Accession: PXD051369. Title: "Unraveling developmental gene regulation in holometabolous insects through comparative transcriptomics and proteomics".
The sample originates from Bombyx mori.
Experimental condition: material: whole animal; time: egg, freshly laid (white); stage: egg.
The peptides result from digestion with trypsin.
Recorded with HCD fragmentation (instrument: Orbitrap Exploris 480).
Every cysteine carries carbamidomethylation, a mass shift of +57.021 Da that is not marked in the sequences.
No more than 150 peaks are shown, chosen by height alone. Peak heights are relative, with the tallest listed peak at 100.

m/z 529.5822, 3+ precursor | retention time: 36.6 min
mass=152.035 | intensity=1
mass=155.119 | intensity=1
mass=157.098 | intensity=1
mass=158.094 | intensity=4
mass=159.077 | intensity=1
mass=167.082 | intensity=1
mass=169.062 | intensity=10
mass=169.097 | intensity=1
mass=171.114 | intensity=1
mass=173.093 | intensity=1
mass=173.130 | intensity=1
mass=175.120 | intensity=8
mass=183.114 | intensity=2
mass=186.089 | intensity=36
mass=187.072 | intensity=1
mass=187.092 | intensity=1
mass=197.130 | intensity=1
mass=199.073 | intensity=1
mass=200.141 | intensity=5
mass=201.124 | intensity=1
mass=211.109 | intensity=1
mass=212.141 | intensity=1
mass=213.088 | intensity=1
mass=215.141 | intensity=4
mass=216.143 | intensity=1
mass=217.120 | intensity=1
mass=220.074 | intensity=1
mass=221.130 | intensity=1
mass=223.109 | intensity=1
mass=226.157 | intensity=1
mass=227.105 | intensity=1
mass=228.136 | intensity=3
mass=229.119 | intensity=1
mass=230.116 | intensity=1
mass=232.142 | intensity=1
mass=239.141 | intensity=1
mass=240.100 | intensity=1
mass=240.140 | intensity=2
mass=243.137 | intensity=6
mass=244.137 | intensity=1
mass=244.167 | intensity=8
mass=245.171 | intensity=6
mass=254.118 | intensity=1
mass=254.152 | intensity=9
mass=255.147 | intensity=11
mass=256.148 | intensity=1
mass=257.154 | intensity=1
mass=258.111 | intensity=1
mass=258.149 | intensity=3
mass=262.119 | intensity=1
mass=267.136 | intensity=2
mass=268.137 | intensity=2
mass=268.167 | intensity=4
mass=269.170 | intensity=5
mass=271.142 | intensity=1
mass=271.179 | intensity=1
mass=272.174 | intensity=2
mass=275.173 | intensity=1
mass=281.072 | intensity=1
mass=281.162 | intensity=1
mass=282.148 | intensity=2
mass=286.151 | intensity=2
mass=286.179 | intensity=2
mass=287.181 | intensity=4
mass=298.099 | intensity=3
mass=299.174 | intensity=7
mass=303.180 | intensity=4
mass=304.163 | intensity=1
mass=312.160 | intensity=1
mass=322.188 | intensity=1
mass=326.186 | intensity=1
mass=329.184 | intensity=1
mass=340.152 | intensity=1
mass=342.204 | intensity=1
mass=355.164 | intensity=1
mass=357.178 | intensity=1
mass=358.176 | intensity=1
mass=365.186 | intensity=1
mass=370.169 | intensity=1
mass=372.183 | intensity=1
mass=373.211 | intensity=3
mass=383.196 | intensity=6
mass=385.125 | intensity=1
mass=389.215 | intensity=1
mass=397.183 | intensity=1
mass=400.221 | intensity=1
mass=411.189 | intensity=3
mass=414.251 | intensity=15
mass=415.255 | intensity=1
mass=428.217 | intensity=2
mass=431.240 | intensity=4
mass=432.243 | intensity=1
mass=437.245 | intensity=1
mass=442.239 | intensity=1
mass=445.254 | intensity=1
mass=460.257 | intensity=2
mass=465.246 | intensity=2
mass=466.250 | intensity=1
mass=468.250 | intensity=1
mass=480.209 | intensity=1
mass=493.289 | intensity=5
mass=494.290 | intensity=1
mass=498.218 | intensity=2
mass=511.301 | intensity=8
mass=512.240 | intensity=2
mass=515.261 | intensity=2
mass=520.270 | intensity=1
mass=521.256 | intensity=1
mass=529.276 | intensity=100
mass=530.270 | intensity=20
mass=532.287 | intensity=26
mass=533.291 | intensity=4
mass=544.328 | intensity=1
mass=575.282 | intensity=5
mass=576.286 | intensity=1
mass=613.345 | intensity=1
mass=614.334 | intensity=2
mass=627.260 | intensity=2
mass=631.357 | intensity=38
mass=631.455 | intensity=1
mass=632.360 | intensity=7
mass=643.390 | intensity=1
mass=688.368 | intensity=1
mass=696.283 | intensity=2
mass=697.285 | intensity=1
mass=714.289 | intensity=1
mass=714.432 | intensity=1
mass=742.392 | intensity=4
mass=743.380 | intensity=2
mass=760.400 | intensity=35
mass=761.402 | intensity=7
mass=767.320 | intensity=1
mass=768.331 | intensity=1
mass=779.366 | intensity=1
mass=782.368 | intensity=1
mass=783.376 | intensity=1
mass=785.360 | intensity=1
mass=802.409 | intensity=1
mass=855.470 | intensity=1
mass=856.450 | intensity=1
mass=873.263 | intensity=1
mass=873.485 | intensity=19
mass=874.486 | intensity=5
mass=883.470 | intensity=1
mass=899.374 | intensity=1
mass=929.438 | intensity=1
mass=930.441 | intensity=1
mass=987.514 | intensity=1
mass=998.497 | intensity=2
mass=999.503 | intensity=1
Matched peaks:
y2-NH3: 258.149
y2: 275.173
b2: 298.099
y3: 389.215
y8-H2O^2: 428.217
y4: 460.257
b4-H2O: 480.209
b4: 498.218
y5: 575.282
y5 iso1: 576.286
b5: 627.260
y6: 688.368
b6-H2O: 696.283
b6-H2O iso1: 697.285
b6: 714.289
b7-H2O: 767.320
y7: 802.409
b8: 899.374
Match: CHSLESANIDANQK (prob. 90%)
Elemental formula: C63H103N21O25S | Error: +5.9 ppm | Explained intensity: 5% | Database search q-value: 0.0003 | Protein: Kinesin-like protein (100144600, A1E129) | Location: 615-628 | Protein's organism: Bombyx mori
Probable second peptide in the scan: GTDAAVVAAQR, charge 2, m/z 529.78; its peaks: b2 159.077, y1 175.120, y2 303.180, y4 445.254, y5 544.328, y6 643.390, y7 714.432